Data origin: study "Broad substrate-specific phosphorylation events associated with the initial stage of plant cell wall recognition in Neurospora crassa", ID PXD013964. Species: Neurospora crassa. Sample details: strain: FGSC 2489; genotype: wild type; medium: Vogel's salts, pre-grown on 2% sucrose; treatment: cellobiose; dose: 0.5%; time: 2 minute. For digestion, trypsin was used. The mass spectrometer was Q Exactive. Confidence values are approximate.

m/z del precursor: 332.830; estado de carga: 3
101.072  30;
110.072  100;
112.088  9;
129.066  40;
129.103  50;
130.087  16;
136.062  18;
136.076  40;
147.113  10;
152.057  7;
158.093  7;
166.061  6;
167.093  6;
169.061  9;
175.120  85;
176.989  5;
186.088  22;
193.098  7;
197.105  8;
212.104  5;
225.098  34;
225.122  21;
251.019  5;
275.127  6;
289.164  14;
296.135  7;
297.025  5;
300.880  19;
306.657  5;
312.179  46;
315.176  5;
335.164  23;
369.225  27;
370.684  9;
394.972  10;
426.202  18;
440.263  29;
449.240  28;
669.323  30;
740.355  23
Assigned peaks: y1 +R 175.120; y2 +H 312.179; y3 +H 449.240; y3^2+ 225.122; y4^2+ +Y 306.657; y5 +G 669.323; y5^2+ 335.164; y6 +A 740.355; y6^2+ 370.684; b2 +AG 129.066; y1-NH3 158.093; y7-NH3^2+ 426.202; a2 101.072; int. GQ 186.088; int. HH 275.127; imm. H 110.072; imm. R-NH3 112.088; imm. Y 136.076
Proposed peptide: AGQAGYHHR, probability 99%
Cleavages seen: 7 of 8; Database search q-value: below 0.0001; From protein: Large ribosomal subunit protein uL3 (rpl-3, P59671); Species: Neurospora crassa; Residues the ladder does not order: A1-G2